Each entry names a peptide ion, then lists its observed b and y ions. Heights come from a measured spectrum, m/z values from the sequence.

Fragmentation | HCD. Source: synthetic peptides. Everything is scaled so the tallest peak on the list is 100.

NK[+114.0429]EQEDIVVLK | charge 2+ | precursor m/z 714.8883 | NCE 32
#1 147.113:65 (y1)
#2 260.197:69 (y2)
#3 357.188:60 (b2)
#4 359.265:43 (y3)
#5 458.334:37 (y4)
#6 486.231:36 (b3)
#7 571.418:11 (y5)
#8 585.293:8 (b9++)
#9 657.867:46 (y10++)
#10 686.445:13 (y6)
#11 815.487:37 (y7)
#12 858.359:15 (b6)
#13 943.546:48 (y8)
#14 971.443:30 (b7)
#15 1070.511:24 (b8)
#16 1072.589:100 (y9)
#17 1169.580:13 (b9)

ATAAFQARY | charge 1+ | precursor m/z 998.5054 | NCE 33
#1 244.129:38 (b3)
#2 315.166:100 (b4)
#3 409.219:24 (y3)
#4 462.235:46 (b5)
#5 537.278:24 (y4)
#6 590.293:38 (b6)
#7 661.330:37 (b7)
#8 817.432:100 (b8)

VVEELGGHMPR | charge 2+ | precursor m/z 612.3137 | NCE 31
#1 175.119:31 (y1)
#2 199.144:50 (b2)
#3 272.172:29 (y2)
#4 328.187:12 (b3)
#5 384.203:19 (y7++)
#6 403.212:11 (y3)
#7 448.724:11 (y8++)
#8 457.229:23 (b4)
#9 513.245:43 (y9++)
#10 540.271:9 (y4)
#11 562.779:31 (y10++)
#12 597.293:17 (y5)
#13 654.314:100 (y6)
#14 767.398:45 (y7)
#15 896.441:47 (y8)
#16 1025.483:98 (y9)
#17 1124.552:7 (y10)

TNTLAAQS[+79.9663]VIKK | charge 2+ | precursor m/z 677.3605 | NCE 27
#1 147.113:27 (y1)
#2 216.098:72 (b2)
#3 275.208:22 (y2)
#4 317.146:73 (b3)
#5 388.292:15 (y3)
#6 430.230:23 (b4)
#7 487.360:11 (y4)
#8 501.267:19 (b5)
#9 569.815:29 (y10++)
#10 572.304:10 (b6)
#11 654.359:14 (y5)
#12 782.417:11 (y6)
#13 853.454:48 (y7)
#14 924.491:100 (y8)
#15 1037.575:44 (y9)
#16 1138.623:37 (y10)

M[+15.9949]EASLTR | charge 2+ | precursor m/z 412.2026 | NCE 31
#1 175.119:24 (y1)
#2 276.167:34 (y2)
#3 277.085:17 (b2)
#4 348.122:8 (b3)
#5 389.251:20 (y3)
#6 476.283:71 (y4)
#7 547.320:100 (y5)
#8 676.362:31 (y6)

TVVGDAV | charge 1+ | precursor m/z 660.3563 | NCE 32
#1 118.086:3 (y1)
#2 189.123:14 (y2)
#3 201.123:100 (b2)
#4 300.192:13 (b3)
#5 304.150:5 (y3)
#6 357.213:5 (b4)
#7 361.172:8 (y4)
#8 460.240:24 (y5)
#9 472.240:15 (b5)
#10 543.277:13 (b6)